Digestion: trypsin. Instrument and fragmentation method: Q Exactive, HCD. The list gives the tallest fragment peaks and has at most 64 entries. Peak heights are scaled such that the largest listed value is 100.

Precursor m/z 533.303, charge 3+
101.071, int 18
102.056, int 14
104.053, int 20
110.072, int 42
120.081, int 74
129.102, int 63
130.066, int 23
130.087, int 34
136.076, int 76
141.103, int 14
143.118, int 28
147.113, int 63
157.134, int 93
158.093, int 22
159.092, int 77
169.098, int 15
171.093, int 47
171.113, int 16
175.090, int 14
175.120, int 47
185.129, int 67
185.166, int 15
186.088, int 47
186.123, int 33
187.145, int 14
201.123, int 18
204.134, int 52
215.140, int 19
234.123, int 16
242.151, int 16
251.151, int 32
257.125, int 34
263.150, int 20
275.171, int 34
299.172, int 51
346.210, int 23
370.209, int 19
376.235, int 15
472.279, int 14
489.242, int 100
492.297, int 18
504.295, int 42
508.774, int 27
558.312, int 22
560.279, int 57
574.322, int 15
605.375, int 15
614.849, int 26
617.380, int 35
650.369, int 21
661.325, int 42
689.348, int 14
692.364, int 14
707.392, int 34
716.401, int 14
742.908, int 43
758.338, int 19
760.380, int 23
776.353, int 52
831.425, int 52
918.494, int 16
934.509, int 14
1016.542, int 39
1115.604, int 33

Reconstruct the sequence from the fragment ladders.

Since the precursor at m/z 533.303 has charge 3+, its neutral mass is 1596.887 Da.

y series read C-terminus first; origin at water plus a proton (19.018):
y1 147.113: +128.095 = K
y2 204.134: +57.021 = G
y3 275.171: +71.037 = A
y4 346.210: +71.039 = A
y6 574.322: +228.112 = a mass that would fit D + L/I, or E + V, or M + P
y7 689.348: +115.026 = D
y8 760.380: +71.032 = A
y9 831.425: +71.045 = A
y10 1016.542: +185.117 = K(+57.02)
y11 1115.604: +99.062 = V
Subtract the last y ion from the whole peptide (MH+): 482.29 = an unassigned stretch

Series: b; read from: N-terminus; start: a proton (1.007):
b2 185.129: +184.122 = a mass that would fit A + L/I
b3 299.172: +114.043 = N
b4 370.209: +71.037 = A

From b 370.209, y 1115.604 and the neutral mass: 113.09 = L/I

From these steps alone: <184.122>NALVK[+57.0215]AAD<228.112>AAGK. L = Leu or Ile.

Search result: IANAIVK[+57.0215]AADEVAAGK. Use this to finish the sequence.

The gap of 184.122 is IA, calculated 184.121.
The gap of 228.112 is EV, calculated 228.111.
Whole peptide: calculated 1596.884 Da, measured 1596.887.

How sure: 0.90
Peak identities: immonium E (102.06); y1-H2O+ (129.10); y1-NH3+ (130.09); y1+ (147.11); a2+ (157.13); b2+ (185.13); y2-H2O+ (186.12); y2+ (204.13); internal VAA (242.15); internal ANA (257.13); y3+ (275.17); b3+ (299.17); y4+ (346.21); b4+ (370.21); y10++ (508.77); y11++ (558.31); y6+ (574.32); y12++ (614.85); y13++ (650.37); y7+ (689.35); y14++ (707.39); y15++ (742.91); y8+ (760.38); y9+ (831.43); y10+ (1016.54); y11+ (1115.60)